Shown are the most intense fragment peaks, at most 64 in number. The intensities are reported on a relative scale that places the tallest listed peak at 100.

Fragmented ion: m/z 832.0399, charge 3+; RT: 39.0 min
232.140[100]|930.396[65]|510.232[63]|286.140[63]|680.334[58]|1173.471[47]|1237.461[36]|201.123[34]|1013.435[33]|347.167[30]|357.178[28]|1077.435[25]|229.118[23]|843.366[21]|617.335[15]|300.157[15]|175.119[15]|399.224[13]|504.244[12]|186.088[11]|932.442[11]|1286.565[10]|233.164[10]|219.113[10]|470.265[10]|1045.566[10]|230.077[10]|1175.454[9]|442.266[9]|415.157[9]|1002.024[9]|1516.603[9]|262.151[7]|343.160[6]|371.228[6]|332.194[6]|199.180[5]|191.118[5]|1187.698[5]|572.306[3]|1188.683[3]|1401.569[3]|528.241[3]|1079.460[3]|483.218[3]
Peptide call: GIDIAFLGQNDLC(+57.02)M(+15.99)SM(+31.99)GLYDGR
Confidence: strong, 90%
Monoisotopic mass: 2493.0974 Da; Precursor error: +0.2 ppm; Share of listed intensity explained: 83%; Cleavages seen: 13 of 21; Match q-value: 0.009; Protein: HpcH/HpaI aldolase/citrate lyase domain-containing protein (LMXM_25_2010, E9AXT3); Species: Leishmania mexicana; Residues whose order the peaks leave open: G1-D3, L7-L12, G17-L18
Annotation: 232.140 y(2), 930.396 y(8), 510.232 y(4), 286.140 b(3), 680.334 y(6), 1173.471 y(10)-CH4SO, 1237.461 y(10), 201.123 int ID-CO, 1013.435 y(9)-CH4SO, 347.167 y(3), 1077.435 y(9), 229.118 int ID, 843.366 y(7), 617.335 b(6), 300.157 int DIA, 175.119 y(1), 399.224 b(4), 186.088 int GQ, 219.113 int AF, 470.265 b(5), 230.077 int ND, 442.266 a(5), 415.157 int GQND, 343.160 int NDL, 371.228 a(4), 191.118 int AF-CO, 1401.569 y(12)-CH4SO

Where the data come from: Sample organism: Leishmania mexicana MHOM/GT/2001/U1103. Calcium shock and shearing, sucrose gradient centrifugation, 1% octylglucoside soluble/insoluble split; SDS-PAGE lanes cut into eight gel slices, TCEP/iodoacetamide, PNGase F deglycosylation, trypsin digestion, C18 desalting; Ultimate 3000 RSLCnano coupled to Q Exactive Orbitrap. Sample details: run type: fraction series; time: promastigote stage; material: deflagellated cell bodies; extract: detergent-soluble (1% octylglucoside supernatant); fraction: gel slice 3. Protease: trypsin. Source instrument: Q Exactive.